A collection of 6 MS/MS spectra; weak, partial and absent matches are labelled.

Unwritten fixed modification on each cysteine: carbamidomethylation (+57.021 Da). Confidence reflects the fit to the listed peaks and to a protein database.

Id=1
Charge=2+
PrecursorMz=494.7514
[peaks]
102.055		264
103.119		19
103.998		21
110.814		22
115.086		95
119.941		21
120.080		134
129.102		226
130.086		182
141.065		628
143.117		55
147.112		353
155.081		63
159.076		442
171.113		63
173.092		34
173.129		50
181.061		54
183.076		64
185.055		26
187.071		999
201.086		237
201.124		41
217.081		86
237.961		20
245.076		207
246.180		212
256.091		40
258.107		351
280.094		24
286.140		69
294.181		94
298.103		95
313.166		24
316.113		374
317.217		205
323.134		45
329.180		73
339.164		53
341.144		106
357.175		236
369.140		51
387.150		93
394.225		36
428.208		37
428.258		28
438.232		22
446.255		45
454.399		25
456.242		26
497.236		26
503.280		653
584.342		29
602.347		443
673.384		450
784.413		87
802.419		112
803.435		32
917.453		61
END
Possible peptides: none found

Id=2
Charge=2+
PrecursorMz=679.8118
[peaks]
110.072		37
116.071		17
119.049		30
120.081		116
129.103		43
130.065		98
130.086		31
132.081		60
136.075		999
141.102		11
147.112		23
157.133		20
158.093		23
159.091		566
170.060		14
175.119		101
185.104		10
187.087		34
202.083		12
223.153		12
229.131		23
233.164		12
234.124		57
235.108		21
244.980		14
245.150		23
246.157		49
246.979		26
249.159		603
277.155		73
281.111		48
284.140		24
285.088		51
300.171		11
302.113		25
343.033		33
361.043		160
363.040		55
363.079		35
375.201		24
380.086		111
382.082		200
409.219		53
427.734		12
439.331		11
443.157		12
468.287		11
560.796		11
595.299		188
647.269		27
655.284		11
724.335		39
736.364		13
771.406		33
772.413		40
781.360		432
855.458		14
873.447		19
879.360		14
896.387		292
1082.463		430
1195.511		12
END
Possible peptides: {"YLWDGEWYAR": 0.99}
Calculated mass: 1357.6091 Da | Explained intensity: 70% | Bonds covered: 8 of 9
Peaks accounted for: {"imm Y": 136.08, "y1-NH3": 158.09, "imm W": 159.09, "y1": 175.12, "y2-NH3": 229.13, "int YA": 235.11, "y2": 246.16, "a2": 249.16, "b2": 277.16, "int LW": 300.17, "int WD": 302.11, "y3": 409.22, "y4": 595.30, "y5": 724.34, "y6": 781.36, "y7-NH3": 879.36, "y7": 896.39, "y8": 1082.46}

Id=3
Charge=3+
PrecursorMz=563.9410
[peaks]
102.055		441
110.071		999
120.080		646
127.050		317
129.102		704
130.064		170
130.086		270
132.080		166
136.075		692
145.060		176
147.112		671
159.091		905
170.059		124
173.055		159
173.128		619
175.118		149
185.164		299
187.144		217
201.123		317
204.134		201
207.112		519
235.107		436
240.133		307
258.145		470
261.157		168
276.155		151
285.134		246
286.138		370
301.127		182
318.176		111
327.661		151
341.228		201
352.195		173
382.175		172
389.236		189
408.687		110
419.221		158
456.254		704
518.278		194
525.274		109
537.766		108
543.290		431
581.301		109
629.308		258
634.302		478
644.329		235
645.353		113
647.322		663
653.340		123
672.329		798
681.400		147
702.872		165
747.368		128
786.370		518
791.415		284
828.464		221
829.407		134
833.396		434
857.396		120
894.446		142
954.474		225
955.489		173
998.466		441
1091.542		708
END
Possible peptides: no peptide assigned

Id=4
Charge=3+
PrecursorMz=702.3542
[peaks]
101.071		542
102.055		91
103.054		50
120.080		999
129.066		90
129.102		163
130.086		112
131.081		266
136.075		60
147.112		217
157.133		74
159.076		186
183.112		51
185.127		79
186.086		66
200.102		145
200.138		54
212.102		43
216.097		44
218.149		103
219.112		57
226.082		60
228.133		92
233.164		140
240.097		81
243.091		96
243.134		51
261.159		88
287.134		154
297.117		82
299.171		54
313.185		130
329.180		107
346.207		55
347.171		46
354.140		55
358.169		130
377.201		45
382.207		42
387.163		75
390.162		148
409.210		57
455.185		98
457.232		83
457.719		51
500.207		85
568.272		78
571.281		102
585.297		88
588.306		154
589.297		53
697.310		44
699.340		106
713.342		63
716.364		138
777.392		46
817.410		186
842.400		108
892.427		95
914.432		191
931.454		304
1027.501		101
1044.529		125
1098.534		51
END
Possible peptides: {"SAQANLEQFALNTQNQQAK selected as M+1": 0.99}
Calculated mass: 2103.0345 Da | Explained intensity: 75% | Bonds covered: 13 of 18
Peaks accounted for: {"imm Q": 101.07, "imm E": 102.06, "imm F": 120.08, "y1-H2O": 129.10, "y1-NH3": 130.09, "a2": 131.08, "y1": 147.11, "int AL-CO": 157.13, "b2": 159.08, "int AL": 185.13, "int AN": 186.09, "int AQ": 200.10, "y2-H2O": 200.14, "int NT": 216.10, "y2": 218.15, "int FA": 219.11, "int NL": 228.13, "int LE": 243.13, "b3": 287.13, "int ANL": 299.17, "y3-NH3": 329.18, "y3": 346.21, "int QFA": 347.17, "b4": 358.17, "y7^2": 409.21, "b5-NH3": 455.19, "y8-NH3^2": 457.72, "b6-NH3": 568.27, "y5-NH3": 571.28, "b6": 585.30, "y5": 588.31, "b7-NH3": 697.31, "y6-NH3": 699.34, "y6": 716.36, "y7": 817.41, "b8": 842.40, "y8-NH3": 914.43, "y8": 931.45, "y9": 1044.53}

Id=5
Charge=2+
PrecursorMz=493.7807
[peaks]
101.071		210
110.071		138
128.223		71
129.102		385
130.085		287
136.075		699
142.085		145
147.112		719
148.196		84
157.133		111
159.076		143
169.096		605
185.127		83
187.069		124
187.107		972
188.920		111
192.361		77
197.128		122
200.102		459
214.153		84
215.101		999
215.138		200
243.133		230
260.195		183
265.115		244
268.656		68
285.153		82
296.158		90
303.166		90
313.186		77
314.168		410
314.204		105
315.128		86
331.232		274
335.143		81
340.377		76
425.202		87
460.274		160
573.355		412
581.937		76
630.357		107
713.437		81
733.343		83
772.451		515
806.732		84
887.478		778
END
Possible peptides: unassigned

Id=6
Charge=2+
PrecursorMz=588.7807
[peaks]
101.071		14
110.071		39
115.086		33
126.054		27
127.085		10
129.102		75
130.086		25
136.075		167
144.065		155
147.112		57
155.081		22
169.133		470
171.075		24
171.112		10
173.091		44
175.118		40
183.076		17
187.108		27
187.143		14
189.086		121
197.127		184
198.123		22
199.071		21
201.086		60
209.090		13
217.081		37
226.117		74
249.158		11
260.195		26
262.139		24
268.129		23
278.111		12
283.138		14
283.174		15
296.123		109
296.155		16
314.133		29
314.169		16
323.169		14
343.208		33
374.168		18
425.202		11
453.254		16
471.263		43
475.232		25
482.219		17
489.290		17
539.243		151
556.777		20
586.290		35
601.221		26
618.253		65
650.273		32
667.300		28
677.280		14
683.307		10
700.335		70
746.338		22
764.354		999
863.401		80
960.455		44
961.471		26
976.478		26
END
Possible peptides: {"EALYNDQPAR": 0.90}
Calculated mass: 1175.5571 Da | Explained intensity: 17% | Bonds covered: 7 of 9
Peaks accounted for: {"imm Q": 101.07, "imm Y": 136.08, "a2": 173.09, "y1": 175.12, "b2-H2O": 183.08, "b2": 201.09, "b3-H2O": 296.16, "b3": 314.17, "y3": 343.21, "y4-H2O": 453.25, "y4": 471.26, "y5": 586.29, "y6-NH3": 683.31, "y6": 700.34, "y7": 863.40, "y8": 976.48}

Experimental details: For digestion, trypsin was used. For these measurements the instrument was Q Exactive. Multiply charged fragments may be listed at their singly charged m/z, since the data were charge-deconvoluted.